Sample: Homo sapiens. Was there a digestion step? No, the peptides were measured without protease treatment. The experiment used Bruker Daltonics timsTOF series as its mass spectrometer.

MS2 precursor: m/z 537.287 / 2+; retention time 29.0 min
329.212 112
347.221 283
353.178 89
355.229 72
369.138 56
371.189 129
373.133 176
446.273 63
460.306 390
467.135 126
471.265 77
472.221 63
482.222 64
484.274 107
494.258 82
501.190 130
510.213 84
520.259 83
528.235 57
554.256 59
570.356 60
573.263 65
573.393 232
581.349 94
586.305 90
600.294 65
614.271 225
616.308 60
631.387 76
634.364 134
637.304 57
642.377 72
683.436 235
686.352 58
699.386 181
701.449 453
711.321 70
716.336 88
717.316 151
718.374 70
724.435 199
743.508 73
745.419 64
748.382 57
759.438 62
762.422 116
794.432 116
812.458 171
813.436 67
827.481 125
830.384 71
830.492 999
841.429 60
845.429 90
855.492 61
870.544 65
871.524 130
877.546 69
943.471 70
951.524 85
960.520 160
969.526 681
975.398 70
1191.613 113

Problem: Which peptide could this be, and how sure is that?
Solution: NEEQLISKL, probability 0.99

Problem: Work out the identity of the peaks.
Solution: 347.221 is y3 +SKL; 460.306 is y4 +I; 573.393 is y5 +L; 701.449 is y6 +Q; 830.492 is y7 +E; 373.133 is b3 +NEE; 501.190 is b4 +Q; 614.271 is b5 +L; 329.212 is y3-H2O; 683.436 is y6-H2O; 471.265 is y8-H2O++; 353.178 is internal-EQL-H2O; 355.229 is internal-QLI; 371.189 is internal-EQL; 484.274 is internal-EQLI

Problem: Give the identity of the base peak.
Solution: m/z 830.492 is identified as y7, representing the last 7 residues (EQLISKL), charge 1+.